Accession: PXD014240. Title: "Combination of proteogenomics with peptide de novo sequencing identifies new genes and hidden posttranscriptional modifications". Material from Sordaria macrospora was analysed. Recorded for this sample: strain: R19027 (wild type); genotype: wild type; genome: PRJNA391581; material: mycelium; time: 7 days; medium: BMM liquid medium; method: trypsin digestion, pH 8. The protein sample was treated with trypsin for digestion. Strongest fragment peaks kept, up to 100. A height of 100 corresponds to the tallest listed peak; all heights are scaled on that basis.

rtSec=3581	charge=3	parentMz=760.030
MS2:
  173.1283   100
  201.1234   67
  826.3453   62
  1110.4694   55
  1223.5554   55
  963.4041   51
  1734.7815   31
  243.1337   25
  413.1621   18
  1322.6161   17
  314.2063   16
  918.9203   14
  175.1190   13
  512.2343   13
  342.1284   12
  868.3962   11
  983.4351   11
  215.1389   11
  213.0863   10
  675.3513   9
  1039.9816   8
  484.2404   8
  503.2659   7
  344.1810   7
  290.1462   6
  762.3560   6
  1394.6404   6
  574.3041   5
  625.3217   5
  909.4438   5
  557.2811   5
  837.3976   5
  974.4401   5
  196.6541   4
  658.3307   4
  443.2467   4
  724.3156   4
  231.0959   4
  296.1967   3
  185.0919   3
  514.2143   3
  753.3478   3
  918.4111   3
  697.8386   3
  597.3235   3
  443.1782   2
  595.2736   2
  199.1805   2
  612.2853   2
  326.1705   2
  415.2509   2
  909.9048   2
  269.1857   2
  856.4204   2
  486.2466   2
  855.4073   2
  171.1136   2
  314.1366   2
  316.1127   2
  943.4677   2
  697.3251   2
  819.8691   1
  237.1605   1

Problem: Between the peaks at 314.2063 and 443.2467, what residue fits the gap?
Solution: The gap amounts to 129.0404; the matching residue is glutamate (E) at residue mass 129.0426.

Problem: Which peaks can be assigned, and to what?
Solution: {"y1 +R": 175.12, "y2 +D": 290.15, "y4 +GR": 503.27, "y5 +A": 574.30, "y6 +T": 675.35, "y7 +C(+47.98)": 826.35, "y8 +H": 963.40, "y9 +F": 1110.47, "y10 +L": 1223.56, "y10++": 612.29, "y11 +V": 1322.62, "y12++ +A": 697.33, "y15 +PDE": 1734.78, "y16++ +T": 918.41, "b2 +SL": 201.12, "b3 +L": 314.21, "b4 +E": 443.25, "y4-NH3": 486.25, "y4-H2O++": 243.13, "y5-NH3": 557.28, "y6-NH3": 658.33, "y13-NH3++": 753.35, "y16-NH3++": 909.90, "y17-NH3++": 974.44, "b3-H2O": 296.20, "a2": 173.13, "a4": 415.25, "internal AV": 171.11, "internal PD-CO": 185.09, "internal PD": 213.09, "internal ET": 231.10, "internal TPD": 314.14, "internal DEA": 316.11, "internal LET-H2O": 326.17, "internal PDE": 342.13, "internal LET": 344.18, "internal PDEA": 413.16, "internal ETPD": 443.18, "internal PDEAV": 512.23, "internal PDEAVL": 625.32}

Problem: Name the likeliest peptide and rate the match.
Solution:
1. SLLETPDEAVLFHC(+47.98)TAGRDR [fairly confident, 90%]